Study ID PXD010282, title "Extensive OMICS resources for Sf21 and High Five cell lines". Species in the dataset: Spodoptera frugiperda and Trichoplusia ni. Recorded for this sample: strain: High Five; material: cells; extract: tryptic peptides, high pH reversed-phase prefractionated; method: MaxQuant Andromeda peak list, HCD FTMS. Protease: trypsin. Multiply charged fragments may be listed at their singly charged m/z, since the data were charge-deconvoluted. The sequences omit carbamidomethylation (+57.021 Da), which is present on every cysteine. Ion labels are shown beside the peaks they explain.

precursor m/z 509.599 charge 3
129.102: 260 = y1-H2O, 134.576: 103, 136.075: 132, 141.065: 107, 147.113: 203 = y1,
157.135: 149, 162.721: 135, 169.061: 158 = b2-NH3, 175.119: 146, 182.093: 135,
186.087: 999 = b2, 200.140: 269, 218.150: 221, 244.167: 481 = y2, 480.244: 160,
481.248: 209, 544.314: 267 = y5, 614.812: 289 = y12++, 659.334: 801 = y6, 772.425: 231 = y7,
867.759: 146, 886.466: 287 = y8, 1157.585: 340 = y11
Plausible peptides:
1) ANLAGDVNIDDGKPK (confident)
Mods: none | Calculated monoisotopic mass: 1525.7736 Da | Share of listed intensity explained: 69% | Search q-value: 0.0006 | From protein: Sequestosome-1-like isoform X1 (LOC113496361, A0A7E5VT66) | Protein's organism: Trichoplusia ni | Precursor neutral mass: 1525.775 Da